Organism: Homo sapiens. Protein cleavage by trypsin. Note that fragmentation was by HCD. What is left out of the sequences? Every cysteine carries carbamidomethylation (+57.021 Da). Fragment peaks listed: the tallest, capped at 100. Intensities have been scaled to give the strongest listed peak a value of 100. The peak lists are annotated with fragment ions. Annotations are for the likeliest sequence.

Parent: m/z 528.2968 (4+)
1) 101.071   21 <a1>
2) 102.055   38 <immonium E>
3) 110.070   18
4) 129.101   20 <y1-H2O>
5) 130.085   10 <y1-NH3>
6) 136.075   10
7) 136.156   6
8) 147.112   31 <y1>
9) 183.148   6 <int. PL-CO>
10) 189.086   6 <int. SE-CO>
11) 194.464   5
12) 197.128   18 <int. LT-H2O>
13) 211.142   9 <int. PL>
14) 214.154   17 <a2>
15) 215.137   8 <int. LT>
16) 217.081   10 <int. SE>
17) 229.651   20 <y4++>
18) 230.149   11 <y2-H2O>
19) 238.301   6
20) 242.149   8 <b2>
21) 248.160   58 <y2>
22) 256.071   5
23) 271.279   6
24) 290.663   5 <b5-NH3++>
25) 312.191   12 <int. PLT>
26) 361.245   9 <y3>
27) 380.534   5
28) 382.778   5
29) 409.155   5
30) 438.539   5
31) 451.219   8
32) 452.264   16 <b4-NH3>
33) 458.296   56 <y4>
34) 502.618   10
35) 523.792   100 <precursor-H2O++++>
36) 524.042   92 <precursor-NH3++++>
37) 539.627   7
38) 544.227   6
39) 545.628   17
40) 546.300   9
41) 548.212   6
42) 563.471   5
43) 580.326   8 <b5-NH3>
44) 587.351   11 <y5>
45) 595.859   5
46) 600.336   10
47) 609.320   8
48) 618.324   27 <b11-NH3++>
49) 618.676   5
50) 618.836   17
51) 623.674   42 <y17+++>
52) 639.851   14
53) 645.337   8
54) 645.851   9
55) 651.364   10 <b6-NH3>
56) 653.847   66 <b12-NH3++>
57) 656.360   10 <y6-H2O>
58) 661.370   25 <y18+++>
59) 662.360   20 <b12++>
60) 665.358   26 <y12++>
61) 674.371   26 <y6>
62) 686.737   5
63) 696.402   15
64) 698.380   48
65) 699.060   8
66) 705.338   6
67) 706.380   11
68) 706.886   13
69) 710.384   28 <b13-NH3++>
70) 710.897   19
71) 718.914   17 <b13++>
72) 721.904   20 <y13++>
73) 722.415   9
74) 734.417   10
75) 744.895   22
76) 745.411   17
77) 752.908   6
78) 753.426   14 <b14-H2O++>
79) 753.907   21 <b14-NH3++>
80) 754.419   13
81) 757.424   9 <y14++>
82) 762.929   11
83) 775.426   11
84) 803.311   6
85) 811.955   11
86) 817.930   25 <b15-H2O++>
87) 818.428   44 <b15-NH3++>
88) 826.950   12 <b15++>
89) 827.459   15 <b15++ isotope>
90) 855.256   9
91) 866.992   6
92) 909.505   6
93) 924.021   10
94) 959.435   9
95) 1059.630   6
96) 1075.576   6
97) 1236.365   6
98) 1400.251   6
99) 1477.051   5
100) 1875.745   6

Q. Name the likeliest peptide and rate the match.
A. QLARQALDRAEALSEPLTK, probability 99%